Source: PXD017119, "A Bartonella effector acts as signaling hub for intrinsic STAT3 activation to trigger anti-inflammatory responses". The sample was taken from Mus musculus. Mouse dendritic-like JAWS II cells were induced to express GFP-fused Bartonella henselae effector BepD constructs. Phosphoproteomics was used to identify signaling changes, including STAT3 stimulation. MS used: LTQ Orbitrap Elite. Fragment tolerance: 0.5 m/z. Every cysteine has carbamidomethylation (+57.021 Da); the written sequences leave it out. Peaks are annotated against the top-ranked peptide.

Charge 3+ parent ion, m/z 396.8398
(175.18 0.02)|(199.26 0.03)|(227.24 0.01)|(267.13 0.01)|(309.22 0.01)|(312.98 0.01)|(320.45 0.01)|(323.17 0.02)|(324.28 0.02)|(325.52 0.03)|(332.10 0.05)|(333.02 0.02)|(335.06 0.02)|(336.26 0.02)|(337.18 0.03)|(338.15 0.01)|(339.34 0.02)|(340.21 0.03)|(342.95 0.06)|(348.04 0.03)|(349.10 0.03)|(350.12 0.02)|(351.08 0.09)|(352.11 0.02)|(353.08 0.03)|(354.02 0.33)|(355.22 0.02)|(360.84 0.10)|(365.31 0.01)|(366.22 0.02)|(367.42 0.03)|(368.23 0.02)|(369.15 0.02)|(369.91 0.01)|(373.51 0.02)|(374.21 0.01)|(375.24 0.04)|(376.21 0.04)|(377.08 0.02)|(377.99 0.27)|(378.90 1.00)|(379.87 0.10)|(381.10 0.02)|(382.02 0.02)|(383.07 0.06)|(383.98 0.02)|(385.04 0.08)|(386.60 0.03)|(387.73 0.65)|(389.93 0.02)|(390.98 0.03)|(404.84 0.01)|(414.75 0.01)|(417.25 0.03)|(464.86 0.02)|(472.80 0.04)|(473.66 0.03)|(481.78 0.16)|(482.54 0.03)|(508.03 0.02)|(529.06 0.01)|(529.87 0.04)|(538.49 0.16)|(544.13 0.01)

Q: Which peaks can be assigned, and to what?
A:
175.18 y1

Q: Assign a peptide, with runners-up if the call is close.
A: ES[+79.9663]IQPS[+79.9663]VLR
Estimated probability: 90%

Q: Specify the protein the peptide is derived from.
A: Synaptotagmin-17 (Syt17, Q920M7), residues 133 to 141.

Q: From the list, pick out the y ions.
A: y1.